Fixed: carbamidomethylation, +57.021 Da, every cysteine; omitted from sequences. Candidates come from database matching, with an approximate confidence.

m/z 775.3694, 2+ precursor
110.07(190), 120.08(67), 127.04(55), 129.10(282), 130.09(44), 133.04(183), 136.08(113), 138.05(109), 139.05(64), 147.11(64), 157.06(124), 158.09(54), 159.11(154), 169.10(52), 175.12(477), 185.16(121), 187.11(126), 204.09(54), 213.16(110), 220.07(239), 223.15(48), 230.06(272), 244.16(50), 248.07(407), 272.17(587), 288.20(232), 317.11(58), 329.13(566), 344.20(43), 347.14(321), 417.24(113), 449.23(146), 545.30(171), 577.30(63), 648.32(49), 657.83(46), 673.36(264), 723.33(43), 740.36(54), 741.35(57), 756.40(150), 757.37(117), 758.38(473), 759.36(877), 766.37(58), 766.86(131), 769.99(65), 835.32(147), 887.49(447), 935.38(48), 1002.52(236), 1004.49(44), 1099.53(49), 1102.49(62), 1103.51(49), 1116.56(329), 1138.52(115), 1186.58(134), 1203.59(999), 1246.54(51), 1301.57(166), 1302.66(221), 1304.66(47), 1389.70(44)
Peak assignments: y1 175.12, y2 288.20, y3 417.24, y4 545.30, y5 673.36, y7 887.49, y8 1002.52, y9 1116.56, y10 1203.59, y11 1302.66, y12 1389.70, b2 248.07, b3 347.14, y1-NH3 158.09, y6-H2O 756.40, y9-NH3 1099.53, y10-NH3 1186.58, b2-H2O 230.06, b3-H2O 329.13, a1 133.04, a2 220.07, internal SV-CO 159.11, internal SV-H2O 169.10, internal SV 187.11, internal SND 317.11
Best match: CSVSNDLTQQEIR
Probability correct: 99%
Mods: only the fixed ones
Formula: C61H104N20O25S
Theoretical neutral mass: 1548.7202 Da
Matched intensity: 56%
Bond coverage: 11 of 12
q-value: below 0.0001
Order not shown by the fragments: L7-T8

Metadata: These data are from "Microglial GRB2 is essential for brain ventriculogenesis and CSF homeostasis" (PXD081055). The sample under study is from Mus musculus. Recorded for this sample: material: whole brain; genotype: microglia-specific Grb2 knockout (Cx3cr1-Cre Grb2 fl/fl); health: hydrocephalus. Digested with trypsin. The instrument in this experiment was Q Exactive Plus; ions were fragmented by HCD.